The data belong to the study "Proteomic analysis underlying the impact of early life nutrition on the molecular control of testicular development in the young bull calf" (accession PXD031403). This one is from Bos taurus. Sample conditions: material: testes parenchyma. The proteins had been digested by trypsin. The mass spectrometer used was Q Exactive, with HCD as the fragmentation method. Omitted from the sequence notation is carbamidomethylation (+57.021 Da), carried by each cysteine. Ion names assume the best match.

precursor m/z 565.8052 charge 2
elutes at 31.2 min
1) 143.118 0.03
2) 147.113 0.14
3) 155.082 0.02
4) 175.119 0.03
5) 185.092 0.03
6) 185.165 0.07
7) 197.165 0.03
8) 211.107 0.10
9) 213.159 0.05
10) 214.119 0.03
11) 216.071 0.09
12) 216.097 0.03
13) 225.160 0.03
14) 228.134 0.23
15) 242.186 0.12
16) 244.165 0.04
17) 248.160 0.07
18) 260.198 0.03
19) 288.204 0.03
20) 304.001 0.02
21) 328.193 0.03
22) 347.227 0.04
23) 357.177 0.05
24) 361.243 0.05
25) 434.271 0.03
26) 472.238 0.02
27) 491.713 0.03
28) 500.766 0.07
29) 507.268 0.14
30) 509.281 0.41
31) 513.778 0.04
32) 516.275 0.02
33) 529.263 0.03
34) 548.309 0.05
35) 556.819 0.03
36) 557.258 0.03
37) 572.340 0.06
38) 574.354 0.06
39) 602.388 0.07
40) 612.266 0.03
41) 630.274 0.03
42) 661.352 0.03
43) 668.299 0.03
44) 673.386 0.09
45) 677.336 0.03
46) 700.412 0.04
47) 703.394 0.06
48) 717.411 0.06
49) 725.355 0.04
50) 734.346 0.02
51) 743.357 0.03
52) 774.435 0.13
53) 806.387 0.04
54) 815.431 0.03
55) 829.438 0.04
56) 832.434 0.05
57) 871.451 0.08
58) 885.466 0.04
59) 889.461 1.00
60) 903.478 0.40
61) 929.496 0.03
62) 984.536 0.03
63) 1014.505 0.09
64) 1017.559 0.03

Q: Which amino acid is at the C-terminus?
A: Lysine (K)

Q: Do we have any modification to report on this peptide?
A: No, there is none to report.

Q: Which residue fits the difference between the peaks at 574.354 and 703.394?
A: A residue mass of 129.043, that of glutamate (E), matches the observed gap of 129.040.

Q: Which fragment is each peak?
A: 903.478 = y8 | 228.134 = b2 | 507.268 = y9-H2O++ | 147.113 = y1 | 774.435 = y7 | 211.107 = b2-NH3 | 1014.505 = y9-NH3 | 248.160 = y2 | 703.394 = y6 | 574.354 = y5 | 357.177 = b3 | 347.227 = y3 | 885.466 = y8-H2O | 557.258 = b5 | 516.275 = y9++

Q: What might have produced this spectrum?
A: VQEAENLVTK
Match probability: 99%
Probably mixed in: LKGDDLQTIK, 2+, precursor 565.82. Ions: 242.186 = b2 | 260.198 = y2 | 361.243 = y3 | 529.263 = b5 | 602.388 = y5 | 717.411 = y6 | 871.451 = b8 | 889.461 = y8 | 984.536 = b9 | 1017.559 = y9